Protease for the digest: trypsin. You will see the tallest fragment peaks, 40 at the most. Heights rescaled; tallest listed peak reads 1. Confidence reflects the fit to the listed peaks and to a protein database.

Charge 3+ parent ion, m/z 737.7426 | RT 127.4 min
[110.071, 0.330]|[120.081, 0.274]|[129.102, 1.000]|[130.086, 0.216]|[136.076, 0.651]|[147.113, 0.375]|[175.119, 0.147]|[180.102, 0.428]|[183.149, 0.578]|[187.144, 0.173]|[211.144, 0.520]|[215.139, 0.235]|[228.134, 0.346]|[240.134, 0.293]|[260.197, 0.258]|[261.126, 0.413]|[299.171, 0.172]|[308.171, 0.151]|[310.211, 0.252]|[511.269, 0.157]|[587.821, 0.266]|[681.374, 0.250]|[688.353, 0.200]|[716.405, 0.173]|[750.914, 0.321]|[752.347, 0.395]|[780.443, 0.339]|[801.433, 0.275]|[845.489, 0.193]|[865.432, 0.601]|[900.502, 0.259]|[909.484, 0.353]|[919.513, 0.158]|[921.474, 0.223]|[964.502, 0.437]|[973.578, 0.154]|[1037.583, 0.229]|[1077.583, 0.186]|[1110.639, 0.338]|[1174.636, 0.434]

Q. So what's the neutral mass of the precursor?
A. Applying (m/z − 1.00728) × 3 yields 2210.206 Da.

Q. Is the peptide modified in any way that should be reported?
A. Yes. Mods: oxidation on M2 and oxidation on M15.

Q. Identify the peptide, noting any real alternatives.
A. LM[Oxidation]IHGLVEKPIVLTM[Oxidation]DELK (99%)

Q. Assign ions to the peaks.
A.
129.102 → y1-H2O
865.432 → y7
183.149 → int(PI-CO)
211.144 → int(PI)
964.502 → y8
1174.636 → y10
261.126 → b2
752.347 → y6
147.113 → y1
909.484 → b8
780.443 → b7
1110.639 → y10-CH4SO
110.071 → immonium H
801.433 → y7-CH4SO
587.821 → y10^2
900.502 → y8-CH4SO
260.197 → y2
310.211 → b3-CH4SO
681.374 → b6
215.139 → int(LT)
1037.583 → b9
130.086 → y1-NH3
688.353 → y6-CH4SO
845.489 → b8-CH4SO
1077.583 → y9
187.144 → int(LT-CO)
716.405 → p-CH4SO^3
919.513 → y16^2
511.269 → b4
973.578 → b9-CH4SO
308.171 → int(IHG)

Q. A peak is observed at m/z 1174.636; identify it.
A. You are looking at y10 at m/z 1174.636, which corresponds to the last 10 residues (PIVLTMDELK), charge 1+.